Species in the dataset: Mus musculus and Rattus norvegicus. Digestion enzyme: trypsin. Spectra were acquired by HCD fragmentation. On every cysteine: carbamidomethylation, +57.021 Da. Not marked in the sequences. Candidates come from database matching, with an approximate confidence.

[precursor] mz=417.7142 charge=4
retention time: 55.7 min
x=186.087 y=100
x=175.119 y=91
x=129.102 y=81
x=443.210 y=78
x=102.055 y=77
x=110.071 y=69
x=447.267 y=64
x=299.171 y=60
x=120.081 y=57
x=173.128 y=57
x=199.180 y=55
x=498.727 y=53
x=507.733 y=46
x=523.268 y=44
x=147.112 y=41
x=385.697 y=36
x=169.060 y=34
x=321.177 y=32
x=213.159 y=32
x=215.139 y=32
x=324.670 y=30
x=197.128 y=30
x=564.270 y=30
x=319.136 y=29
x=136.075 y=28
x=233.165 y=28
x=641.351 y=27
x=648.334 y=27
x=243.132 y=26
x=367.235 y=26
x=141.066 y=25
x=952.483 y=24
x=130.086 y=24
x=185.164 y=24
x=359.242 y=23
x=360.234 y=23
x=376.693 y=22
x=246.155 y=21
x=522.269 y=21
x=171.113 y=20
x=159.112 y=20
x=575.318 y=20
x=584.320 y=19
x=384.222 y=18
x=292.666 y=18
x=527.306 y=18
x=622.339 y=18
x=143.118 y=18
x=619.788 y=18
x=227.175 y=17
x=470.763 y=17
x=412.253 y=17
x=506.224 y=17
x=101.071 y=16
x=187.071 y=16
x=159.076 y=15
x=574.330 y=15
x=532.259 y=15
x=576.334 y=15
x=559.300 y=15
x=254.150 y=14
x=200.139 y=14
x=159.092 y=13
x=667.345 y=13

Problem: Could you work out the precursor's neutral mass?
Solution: By the relation M = (m/z − 1.00728) × 4, M is 1666.828 Da.

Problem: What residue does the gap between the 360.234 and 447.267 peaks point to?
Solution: A difference of 87.033 is observed; it matches serine (S), residue mass 87.032.

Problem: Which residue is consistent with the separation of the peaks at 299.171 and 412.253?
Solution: Delta = 113.082; match: leucine or isoleucine (L/I) (residue mass 113.084).

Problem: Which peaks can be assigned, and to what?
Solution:
  102.055 imm. E
  110.071 imm. H
  159.076 internal EG-CO
  169.060 b_2-NH3
  175.119 y_1
  186.087 b_2
  187.071 internal EG
  199.180 internal LI-CO
  215.139 internal IE-CO
  227.175 internal LI
  243.132 internal IE
  292.666 y_5^2
  299.171 b_3
  321.177 y_6^2
  360.234 y_3
  376.693 y_7-H2O^2
  385.697 y_7^2
  412.253 b_4
  443.210 y_8^2
  447.267 y_4
  498.727 y_9-H2O^2
  507.733 y_9^2
  564.270 y_10^2
  584.320 y_5
  619.788 y_11-H2O^2
  641.351 y_6

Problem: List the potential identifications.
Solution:
1) ANLIELEDEGHSGKR - firm, 99%

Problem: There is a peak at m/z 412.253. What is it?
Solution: The ion observed at m/z 412.253 is b_4. It represents the first 4 residues (ANLI), charge 1+.

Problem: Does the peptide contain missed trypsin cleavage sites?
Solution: After K14; 1 in total.

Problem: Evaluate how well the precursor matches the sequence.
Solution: The theoretical m/z is 417.7141, which gives an error of +0.1 ppm.